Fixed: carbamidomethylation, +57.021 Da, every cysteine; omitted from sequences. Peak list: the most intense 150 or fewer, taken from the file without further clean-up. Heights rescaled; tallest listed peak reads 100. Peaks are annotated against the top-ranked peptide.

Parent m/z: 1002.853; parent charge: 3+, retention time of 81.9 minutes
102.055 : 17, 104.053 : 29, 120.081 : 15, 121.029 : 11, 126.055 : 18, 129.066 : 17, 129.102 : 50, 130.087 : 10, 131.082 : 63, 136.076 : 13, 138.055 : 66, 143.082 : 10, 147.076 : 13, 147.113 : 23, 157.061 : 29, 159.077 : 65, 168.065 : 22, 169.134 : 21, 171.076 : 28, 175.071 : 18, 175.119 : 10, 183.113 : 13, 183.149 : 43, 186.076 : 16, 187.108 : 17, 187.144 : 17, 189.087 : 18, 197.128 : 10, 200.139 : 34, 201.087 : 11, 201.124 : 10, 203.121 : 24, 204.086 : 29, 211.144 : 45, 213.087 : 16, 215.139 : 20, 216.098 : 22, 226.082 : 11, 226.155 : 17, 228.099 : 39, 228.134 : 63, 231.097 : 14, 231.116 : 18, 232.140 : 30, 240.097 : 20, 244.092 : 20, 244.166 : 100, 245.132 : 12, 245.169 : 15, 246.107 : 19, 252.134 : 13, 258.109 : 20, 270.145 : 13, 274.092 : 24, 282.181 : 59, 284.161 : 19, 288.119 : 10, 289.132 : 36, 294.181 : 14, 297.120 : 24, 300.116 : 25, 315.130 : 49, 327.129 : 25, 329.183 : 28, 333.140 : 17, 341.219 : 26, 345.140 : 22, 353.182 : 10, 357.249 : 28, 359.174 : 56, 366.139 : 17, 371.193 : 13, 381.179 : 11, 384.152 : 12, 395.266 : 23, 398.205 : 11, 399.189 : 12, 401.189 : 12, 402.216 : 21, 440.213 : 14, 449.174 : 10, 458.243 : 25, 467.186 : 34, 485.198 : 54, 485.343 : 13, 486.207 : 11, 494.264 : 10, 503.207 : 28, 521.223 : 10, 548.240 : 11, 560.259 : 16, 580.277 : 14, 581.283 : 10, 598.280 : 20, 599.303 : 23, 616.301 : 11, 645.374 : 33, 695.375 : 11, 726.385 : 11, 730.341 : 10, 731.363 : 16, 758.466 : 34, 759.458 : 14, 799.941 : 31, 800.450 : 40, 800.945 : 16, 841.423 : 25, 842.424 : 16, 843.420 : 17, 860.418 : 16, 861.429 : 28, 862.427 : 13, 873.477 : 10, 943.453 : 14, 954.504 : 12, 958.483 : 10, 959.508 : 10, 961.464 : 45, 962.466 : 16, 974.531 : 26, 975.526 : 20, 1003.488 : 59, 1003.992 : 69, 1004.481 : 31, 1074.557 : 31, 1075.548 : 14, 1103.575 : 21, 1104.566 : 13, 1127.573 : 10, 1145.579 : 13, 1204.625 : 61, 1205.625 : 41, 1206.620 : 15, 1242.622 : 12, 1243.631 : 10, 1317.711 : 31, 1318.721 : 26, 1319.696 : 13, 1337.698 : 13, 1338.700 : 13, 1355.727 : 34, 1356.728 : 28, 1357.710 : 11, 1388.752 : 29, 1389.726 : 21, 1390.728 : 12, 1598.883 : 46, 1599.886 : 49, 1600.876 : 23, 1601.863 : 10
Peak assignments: E immonium (102.06); M immonium (104.05); y1-H2O (129.10); y1-NH3 (130.09); a2 (131.08); y1 (147.11); b2 (159.08); y2-H2O (226.16); b3-H2O (228.10); y2 (244.17); y2 isotope (245.17); b3 (246.11); internal PLA (282.18); b4-H2O (315.13); internal TIN (329.18); b4 (333.14); internal INL (341.22); y3 (357.25); internal NLM (359.17); internal PLAL (395.27); internal ICK (402.22); internal NLMV (458.24); y4 (485.34); b6-H2O (503.21); b6 (521.22); b7-H2O (616.30); y5 (645.37); b8-H2O (730.34); y6 (758.47); y14 2+ (799.94); y14 2+ isotope (800.45); y14 2+ 2nd isotope (800.95); b9-H2O (843.42); b9 (861.43); b9 isotope (862.43); y7 (873.48); y8 (974.53); y8 isotope (975.53); y9 (1103.58); y10 (1204.63); y10 isotope (1205.63); y10 2nd isotope (1206.62); y11 (1317.71); y11 isotope (1318.72); y24 2+ (1337.70); y12 (1388.75); y14 (1598.88); y14 isotope (1599.89)
Peptide call: SASSSTINLMVSTEPLALTETDICKLPK 99%
Elemental formula: C128H220N32O46S2; Calculated monoisotopic mass: 3005.5301 Da; Intensity explained: 42%; Bonds covered: 18 of 27; Organism: Homo sapiens; Measured neutral mass: 3005.537 Da; Stretches of unproven order: S1-A2, S5-T6, I7-L9, M10-E14, P15-L16

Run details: The sample was taken from Homo sapiens. Proteome profiling of primary human endothelial cells and fibroblasts stimulated with interleukin 1-beta, fractionated into secreted, cytoplasmic and nuclear proteins, to define cell type-specific inflammatory signatures. This dataset holds the secreted proteins (supernatant) of untreated dermal fibroblasts, in three biological replicates, each injected twice. Sample details: strain: normal human dermal fibroblasts (primary); material: cell culture supernatant (secreted proteins); treatment: untreated control; method: label-free DDA, Q Exactive. The peptides come from proteins digested with trypsin. The fragments were produced by HCD.